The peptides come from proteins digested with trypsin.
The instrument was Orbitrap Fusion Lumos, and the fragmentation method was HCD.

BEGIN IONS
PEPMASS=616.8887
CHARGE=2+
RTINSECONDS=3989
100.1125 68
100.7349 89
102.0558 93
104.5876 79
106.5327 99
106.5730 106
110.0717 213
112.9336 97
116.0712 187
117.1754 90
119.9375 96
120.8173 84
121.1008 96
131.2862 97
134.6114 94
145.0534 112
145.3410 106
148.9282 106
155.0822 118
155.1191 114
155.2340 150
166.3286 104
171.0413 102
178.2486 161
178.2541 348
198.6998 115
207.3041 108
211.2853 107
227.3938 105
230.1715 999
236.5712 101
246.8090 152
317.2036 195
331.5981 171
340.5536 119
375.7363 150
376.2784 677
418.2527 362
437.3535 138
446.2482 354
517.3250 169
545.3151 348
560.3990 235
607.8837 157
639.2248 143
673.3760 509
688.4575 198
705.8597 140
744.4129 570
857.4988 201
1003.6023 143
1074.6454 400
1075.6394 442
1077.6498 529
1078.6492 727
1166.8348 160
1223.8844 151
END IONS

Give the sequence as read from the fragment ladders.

Precursor m/z = 616.8887, charge = 2+, neutral mass = 1231.763 Da.

Take water plus a proton (19.018) as the start and read the y series from the C-terminus:
y1 376.2784: +357.2606 = K(+229.16)
y3 560.3990: +184.1206 = tentatively A + L/I, order unknown
y4 688.4575: +128.0585 = Q
Step from the last y ion to MH+: 544.31 = an open gap

We read the b series from the N-terminus, starting from a proton (1.007):
b1 317.2036: +316.1963 = S with the terminal +229.16
b2 446.2482: +129.0446 = E
b3 545.3151: +99.0669 = V
b4 673.3760: +128.0609 = Q
b5 744.4129: +71.0369 = A
b6 857.4988: +113.0859 = L/I
Gap between the last b ion and the whole peptide (MH+, less water): 357.26 = K(+229.16)

So the match is [+229.1629]-SEVQAIK[+229.1629], and its mass works out to 1231.754 Da. The masses do not tell L from I, so that choice is not read from the ladders.

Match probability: 0.98
Assignments: E immonium (102.0558), whole tag (230.1715), b1 (317.2036), y1 (376.2784), a2 (418.2527), b2 (446.2482), a3 (517.3250), b3 (545.3151), y3 (560.3990), precursor-H2O 2+ (607.8837), b4 (673.3760), y4 (688.4575), b5 (744.4129), b6 (857.4988)